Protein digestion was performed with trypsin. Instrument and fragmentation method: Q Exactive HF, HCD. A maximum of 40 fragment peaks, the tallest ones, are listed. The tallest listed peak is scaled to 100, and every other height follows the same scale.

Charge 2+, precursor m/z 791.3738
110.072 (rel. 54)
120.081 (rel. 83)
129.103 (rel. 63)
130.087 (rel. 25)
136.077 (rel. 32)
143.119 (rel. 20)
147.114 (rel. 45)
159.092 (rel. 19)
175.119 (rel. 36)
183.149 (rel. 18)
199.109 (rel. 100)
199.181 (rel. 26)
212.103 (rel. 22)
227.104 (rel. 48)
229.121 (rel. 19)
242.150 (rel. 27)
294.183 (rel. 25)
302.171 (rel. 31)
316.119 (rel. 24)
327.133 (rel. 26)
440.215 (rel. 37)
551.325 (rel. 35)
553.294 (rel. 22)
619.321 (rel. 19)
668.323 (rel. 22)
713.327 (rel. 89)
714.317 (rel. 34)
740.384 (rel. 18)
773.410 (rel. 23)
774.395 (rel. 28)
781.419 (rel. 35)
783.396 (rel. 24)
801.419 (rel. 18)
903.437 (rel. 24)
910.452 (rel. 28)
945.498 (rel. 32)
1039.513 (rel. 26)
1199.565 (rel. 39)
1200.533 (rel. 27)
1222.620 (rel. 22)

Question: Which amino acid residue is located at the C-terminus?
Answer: Lysine, i.e. K.

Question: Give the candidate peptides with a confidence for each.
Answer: GVPEC(+57.02)EEMVSGLFK (prob. 99%)

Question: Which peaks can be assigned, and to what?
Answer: 147.11 -> y1, 294.18 -> y2, 551.33 -> y5, 781.42 -> y7, 910.45 -> y8, 1039.51 -> y9, 1199.57 -> y10, 713.33 -> y12^2, 130.09 -> y1-NH3, 129.10 -> a2, 120.08 -> imm(F)

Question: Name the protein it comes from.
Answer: Aminopeptidase N (ANPEP, P15144), residues 764 to 777.